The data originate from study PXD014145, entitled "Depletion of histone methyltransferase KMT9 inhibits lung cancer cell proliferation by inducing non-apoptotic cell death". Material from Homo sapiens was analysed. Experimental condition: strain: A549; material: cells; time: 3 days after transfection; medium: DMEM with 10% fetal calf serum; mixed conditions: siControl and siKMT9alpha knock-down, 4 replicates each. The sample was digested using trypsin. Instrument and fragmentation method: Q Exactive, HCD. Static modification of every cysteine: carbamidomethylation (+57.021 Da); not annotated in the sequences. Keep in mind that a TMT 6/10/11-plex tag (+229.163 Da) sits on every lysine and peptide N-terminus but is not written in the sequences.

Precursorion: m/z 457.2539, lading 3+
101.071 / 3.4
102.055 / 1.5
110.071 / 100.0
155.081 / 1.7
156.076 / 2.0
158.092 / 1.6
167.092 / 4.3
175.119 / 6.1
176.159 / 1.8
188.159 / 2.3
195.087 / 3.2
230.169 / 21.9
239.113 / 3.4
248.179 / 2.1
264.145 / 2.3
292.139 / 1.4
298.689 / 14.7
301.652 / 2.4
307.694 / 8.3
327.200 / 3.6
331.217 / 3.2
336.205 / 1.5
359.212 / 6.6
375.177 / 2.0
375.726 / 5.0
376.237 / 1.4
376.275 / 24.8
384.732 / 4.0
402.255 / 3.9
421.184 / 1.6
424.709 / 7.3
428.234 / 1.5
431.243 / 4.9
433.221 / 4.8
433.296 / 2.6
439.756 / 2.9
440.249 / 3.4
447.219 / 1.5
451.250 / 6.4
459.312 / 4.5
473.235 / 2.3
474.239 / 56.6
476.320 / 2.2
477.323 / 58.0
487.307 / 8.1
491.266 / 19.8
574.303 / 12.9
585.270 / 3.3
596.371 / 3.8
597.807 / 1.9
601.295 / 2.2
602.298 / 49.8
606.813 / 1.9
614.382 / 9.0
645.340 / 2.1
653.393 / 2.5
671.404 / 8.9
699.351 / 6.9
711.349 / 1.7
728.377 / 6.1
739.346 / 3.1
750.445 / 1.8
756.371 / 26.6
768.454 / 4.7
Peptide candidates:
* EDQPGHTK (prob. 99%)
PTMs: only the fixed ones | Theoretical neutral mass: 1368.7403 Da | Precursor mass error: -0.3 ppm | Matched intensity: 84% | Cleavages seen: 7 of 7 | Species: Homo sapiens | Observed mass: 1368.740 Da | Order not shown by the fragments: none
Identified fragments:
- 376.275: y1
- 477.323: y2
- 614.382: y3
- 307.694: y3 2+
- 671.404: y4
- 336.205: y4 2+
- 768.454: y5
- 384.732: y5 2+
- 359.212: b1
- 474.239: b2
- 602.298: b3
- 699.351: b4
- 756.371: b5
- 447.219: b6 2+
- 459.312: y2-H2O
- 596.371: y3-H2O
- 298.689: y3-H2O 2+
- 653.393: y4-H2O
- 327.200: y4-H2O 2+
- 750.445: y5-H2O
- 375.726: y5-H2O 2+
- 439.756: y6-H2O 2+
- 440.249: y6-NH3 2+
- 585.270: b3-NH3
- 739.346: b5-NH3
- 331.217: a1
- 574.303: a3
- 728.377: a5
- 451.250: precursor-H2O 3+
- 155.081: internal PG
- 167.092: internal GH-CO
- 195.087: internal GH
- 239.113: internal HT
- 292.139: internal PGH
- 101.071: immonium Q
- 102.055: immonium E
- 110.071: immonium H
- 230.169: tag ion